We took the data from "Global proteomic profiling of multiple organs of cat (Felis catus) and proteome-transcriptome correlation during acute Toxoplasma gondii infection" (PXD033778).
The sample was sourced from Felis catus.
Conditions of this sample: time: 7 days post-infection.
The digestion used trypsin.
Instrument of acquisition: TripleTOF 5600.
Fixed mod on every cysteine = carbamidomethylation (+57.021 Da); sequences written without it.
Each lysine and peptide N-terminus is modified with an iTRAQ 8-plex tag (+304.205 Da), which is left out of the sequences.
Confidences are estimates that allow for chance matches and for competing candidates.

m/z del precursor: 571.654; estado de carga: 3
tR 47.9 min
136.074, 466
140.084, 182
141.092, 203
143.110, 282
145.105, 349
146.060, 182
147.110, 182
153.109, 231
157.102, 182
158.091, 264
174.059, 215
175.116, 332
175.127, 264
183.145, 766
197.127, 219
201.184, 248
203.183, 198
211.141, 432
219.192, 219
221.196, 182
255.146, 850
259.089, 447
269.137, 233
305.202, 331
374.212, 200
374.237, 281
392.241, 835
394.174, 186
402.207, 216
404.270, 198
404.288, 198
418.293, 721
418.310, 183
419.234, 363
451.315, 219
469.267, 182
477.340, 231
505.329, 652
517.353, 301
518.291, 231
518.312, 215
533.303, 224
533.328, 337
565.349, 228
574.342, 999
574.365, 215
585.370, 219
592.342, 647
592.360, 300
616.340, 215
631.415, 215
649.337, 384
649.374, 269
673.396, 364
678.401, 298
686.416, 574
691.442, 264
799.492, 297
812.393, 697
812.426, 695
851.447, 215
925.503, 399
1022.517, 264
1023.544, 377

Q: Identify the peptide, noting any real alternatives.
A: SLSVPIYMVFPR
Chance of being right: 0.99

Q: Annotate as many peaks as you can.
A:
| m/z | ion |
|---|---|
| 175.12 | y1 |
| 419.23 | y3 |
| 518.31 | y4 |
| 649.34 | y5 |
| 812.43 | y6 |
| 925.50 | y7 |
| 392.24 | b1 |
| 505.33 | b2 |
| 592.36 | b3 |
| 691.44 | b4 |
| 158.09 | y1-NH3 |
| 255.15 | y2-NH3 |
| 402.21 | y3-NH3 |
| 574.34 | b3-H2O |
| 477.34 | a2 |
| 136.07 | imm(Y) |

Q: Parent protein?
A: VPS26 endosomal protein sorting factor C (VPS26C, A0ABI7Y4C7), residues 245 to 256.